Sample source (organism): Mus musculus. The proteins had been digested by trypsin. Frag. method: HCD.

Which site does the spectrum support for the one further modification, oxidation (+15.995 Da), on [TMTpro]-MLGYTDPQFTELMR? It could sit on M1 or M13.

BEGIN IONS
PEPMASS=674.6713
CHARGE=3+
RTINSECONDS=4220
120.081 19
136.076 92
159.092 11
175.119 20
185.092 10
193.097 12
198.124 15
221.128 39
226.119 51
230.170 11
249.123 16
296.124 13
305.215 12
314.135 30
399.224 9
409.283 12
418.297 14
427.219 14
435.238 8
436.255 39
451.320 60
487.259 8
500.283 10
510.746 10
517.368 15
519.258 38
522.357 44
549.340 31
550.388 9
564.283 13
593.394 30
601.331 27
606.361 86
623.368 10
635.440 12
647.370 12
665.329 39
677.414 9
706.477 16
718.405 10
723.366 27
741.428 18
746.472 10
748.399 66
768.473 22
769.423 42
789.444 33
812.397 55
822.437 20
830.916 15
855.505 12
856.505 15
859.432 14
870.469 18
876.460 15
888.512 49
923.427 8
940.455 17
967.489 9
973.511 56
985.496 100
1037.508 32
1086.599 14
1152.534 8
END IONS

With the modification on M13 there is a fit to b3+ at 606.361, y6+ at 812.397 and b6+ at 985.496; with it on M1 there is not. The modification sits at M13, so the peptide is [TMTpro]-MLGYTDPQFTELM[Oxidation]R.

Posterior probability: 99%
Fragment annotation:
* 120.081 = immonium F
* 136.076 = immonium Y
* 175.119 = y1+
* 198.124 = internal-PQ-CO
* 221.128 = internal-FT-CO
* 226.119 = internal-PQ
* 249.123 = internal-FT
* 296.124 = internal-TDP-H2O
* 305.215 = intact tag
* 314.135 = internal-TDP
* 435.238 = y3+
* 436.255 = b1+
* 487.259 = y8-CH4SO++
* 500.283 = y4-CH4SO+
* 510.746 = y8-NH3++
* 519.258 = y8++
* 549.340 = b2+
* 564.283 = y4+
* 601.331 = y5-CH4SO+
* 606.361 = b3+
* 665.329 = y5+
* 741.428 = a4+
* 748.399 = y6-CH4SO+
* 769.423 = b4+
* 812.397 = y6+
* 870.469 = b5+
* 876.460 = y7-CH4SO+
* 923.427 = y7-NH3+
* 940.455 = y7+
* 967.489 = b6-H2O+
* 973.511 = y8-CH4SO+
* 985.496 = b6+
* 1037.508 = y8+
* 1152.534 = y9+